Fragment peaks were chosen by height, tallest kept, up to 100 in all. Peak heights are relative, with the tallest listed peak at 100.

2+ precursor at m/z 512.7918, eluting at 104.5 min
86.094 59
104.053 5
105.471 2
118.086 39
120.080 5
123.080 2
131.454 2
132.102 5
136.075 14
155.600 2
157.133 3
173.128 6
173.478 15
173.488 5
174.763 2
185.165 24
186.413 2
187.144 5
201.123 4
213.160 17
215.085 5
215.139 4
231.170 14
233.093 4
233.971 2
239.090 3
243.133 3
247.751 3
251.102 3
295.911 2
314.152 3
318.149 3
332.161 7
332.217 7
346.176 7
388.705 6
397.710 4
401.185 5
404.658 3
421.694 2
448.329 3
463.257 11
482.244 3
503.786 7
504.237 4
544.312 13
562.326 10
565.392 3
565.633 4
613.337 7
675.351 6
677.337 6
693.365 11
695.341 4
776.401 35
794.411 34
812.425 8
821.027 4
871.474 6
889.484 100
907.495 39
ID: VLYSVMTLV
Probability correct: 99%
Could also be: n/a
Precursor mass error: +1.6 ppm; Intensity explained: 77%; Bonds covered: 6 of 8; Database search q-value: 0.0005; Precursor neutral mass: 1023.569 Da; Order not shown by the fragments: V1-L2, Y3-S4
Annotation:
mz,ion
118.086,y1
231.170,y2
332.217,y3
812.425,y7
213.160,b2
463.257,b4
562.326,b5
693.365,b6
794.411,b7
907.495,b8
544.312,b5-H2O
675.351,b6-H2O
776.401,b7-H2O
889.484,b8-H2O
185.165,a2
503.786,prec-H2O++
187.144,internal TL-CO
215.085,internal MT-H2O
215.139,internal TL
233.093,internal MT
251.102,internal YS
318.149,internal SVM
346.176,internal MTL
86.094,imm. L/I
104.053,imm. M
136.075,imm. Y

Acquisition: The sample was sourced from Homo sapiens. Conditions of this sample: run type: fraction series; strain: SK-N-MC expressing HLA-A*02:01; material: cells; health: Ewing sarcoma; treatment: untreated; extract: HLA class I peptides (bb7.2 immunoprecipitation); fraction: 9. Peptides analyzed as is, no protease digest. Measured on Orbitrap Fusion.